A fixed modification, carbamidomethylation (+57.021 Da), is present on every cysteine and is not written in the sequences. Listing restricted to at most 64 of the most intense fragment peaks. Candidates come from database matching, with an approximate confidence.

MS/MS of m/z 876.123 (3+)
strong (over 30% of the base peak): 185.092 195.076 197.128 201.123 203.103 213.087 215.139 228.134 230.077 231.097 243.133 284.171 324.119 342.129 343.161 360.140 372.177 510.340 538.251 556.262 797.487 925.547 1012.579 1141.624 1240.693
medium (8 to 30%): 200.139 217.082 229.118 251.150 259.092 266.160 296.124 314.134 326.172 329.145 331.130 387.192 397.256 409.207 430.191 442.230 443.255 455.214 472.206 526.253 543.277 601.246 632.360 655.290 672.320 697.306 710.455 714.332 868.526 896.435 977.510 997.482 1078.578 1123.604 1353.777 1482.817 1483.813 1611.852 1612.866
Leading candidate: ETELTVDNIEEIVESGASTVLLHK (almost certain)
Calculated monoisotopic mass: 2625.3385 Da; Explained intensity: 77%; Backbone bonds with an ion: 16 of 23; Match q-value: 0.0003; Residues the ladder does not order: E1-T2, L4-V6, D7-I9, T19-V20, H23-K24
Assignments:
int LT-H2O 197.13
int NI-CO 200.14
int TV 201.12
a2 203.10
b2-H2O 213.09
int LT 215.14
int ES 217.08
int NI 228.13
int VE 229.12
int DN 230.08
b2 231.10
int EL 243.13
int LH 251.15
int EE 259.09
y2-H2O 266.16
y2 284.17
int VDN 329.15
b3-H2O 342.13
int DNI 343.16
b3 360.14
int IEE 372.18
y3 397.26
int TVDN 430.19
int VDNI 442.23
b4-H2O 455.21
int DNIE 472.21
y4 510.34
b5-H2O 556.26
y6 710.46
y7 797.49
y8 868.53
y9 925.55
y18^2 977.51
b9-H2O 997.48
y10 1012.58
y11-H2O 1123.60
y11 1141.62
y12 1240.69
y13 1353.78
y14 1482.82
y14 M+1 1483.81
y15 1611.85

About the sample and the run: The digestion used trypsin. Mass spectrometer: Q Exactive. Fragmentation method: HCD.